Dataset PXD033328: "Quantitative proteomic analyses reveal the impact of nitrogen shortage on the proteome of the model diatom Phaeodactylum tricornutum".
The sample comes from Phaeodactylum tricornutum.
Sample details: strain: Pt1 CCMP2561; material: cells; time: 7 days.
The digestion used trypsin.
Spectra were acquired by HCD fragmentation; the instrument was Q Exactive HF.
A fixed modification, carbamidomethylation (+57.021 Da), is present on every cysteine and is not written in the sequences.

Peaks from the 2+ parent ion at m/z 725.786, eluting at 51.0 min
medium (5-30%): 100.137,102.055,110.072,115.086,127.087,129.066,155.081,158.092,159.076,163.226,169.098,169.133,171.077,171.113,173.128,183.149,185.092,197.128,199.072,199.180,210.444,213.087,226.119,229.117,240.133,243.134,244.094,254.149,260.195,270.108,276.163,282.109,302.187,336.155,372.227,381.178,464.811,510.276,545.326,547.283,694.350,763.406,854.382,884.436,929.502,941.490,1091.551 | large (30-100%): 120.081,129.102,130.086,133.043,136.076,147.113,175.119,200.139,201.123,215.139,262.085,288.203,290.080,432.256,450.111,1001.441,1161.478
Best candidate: CECFCFDGVTR (0.90)
PTMs: only the fixed ones; Elemental formula: C59H87N17O20S3; Theoretical neutral mass: 1449.5475 Da; Intensity explained: 40%; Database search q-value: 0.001
Marked peaks: 102.055 imm(E); 120.081 imm(F); 133.043 a1; 158.092 y1-NH3; 175.119 y1; 262.085 a2; 276.163 y2; 290.080 b2; 432.256 y4; 450.111 b3; 547.283 y5; 694.350 y6; 854.382 y7; 1001.441 y8; 1161.478 y9